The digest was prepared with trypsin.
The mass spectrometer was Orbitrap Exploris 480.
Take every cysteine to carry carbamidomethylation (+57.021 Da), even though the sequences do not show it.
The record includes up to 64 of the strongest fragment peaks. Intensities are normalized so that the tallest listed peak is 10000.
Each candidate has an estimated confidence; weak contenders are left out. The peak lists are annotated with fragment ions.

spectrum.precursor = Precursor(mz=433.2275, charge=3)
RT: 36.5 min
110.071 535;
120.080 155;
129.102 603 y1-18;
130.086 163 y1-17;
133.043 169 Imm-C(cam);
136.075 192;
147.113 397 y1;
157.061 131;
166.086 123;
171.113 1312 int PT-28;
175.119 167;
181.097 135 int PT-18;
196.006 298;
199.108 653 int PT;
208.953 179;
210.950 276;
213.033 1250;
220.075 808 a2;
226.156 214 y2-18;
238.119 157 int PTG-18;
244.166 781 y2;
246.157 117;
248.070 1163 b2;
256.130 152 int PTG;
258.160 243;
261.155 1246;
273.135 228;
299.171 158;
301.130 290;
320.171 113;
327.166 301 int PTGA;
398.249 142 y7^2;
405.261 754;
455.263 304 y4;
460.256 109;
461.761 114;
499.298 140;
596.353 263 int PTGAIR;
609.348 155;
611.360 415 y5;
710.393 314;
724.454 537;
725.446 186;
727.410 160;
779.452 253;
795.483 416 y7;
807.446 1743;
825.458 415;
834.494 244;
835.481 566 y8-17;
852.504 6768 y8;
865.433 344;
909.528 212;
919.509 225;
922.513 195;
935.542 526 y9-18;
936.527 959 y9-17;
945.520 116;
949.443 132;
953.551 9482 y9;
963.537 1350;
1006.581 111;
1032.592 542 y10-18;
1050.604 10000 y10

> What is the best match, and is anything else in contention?
SCPTGAIRPNPK [99%]

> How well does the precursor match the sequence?
The theoretical m/z is 433.2276, which gives an error of -0.1 ppm.

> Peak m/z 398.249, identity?
The m/z 398.249 peak is y7^2, meaning the last 7 residues (AIRPNPK), charge 2+.